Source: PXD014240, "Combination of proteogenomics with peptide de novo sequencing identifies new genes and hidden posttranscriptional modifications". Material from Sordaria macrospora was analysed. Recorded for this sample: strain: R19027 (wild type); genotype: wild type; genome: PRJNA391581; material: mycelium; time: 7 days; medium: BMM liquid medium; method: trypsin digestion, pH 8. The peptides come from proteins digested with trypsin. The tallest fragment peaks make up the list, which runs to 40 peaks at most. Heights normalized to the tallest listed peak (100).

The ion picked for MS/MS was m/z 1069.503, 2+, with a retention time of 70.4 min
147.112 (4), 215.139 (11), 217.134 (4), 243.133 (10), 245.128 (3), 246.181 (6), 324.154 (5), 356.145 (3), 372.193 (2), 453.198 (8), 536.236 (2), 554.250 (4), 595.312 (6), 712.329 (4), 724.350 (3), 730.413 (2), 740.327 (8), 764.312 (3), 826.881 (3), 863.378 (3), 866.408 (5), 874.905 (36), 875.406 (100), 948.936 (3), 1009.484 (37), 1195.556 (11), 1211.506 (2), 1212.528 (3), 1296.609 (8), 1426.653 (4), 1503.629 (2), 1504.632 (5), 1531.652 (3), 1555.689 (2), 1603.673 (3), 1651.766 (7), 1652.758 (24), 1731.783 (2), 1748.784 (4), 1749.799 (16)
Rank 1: EIFPPEETWPSTEGYEVK
Certainty: almost certain
Runners-up: none in contention
PTMs: none | Theoretical neutral mass: 2136.9892 Da | Share of listed intensity explained: 48% | Source protein: GA4 desaturase (SMACR_01528, A0A8S8ZZE0) | Location: 268-285 | Organism: Sordaria macrospora | Neutral mass: 2136.991 Da | Order taken from the database: E1-I2, P5-E7, P10-T12, G14-E16
Ions assigned: y9 1009.484; y15 2+ 874.905; a2 215.139; y10 1195.556; b2 243.133; y11 1296.609; internal PPEETW 740.327; internal PPEE 453.198; y14 1651.766; y5 595.312; y2 246.181; internal PPE 324.154; y1 147.112; y15 1748.784; internal FP-CO 217.134; internal FP 245.128; internal PEE 356.145; y6 724.350; b3-H2O 372.193; y15-NH3 1731.783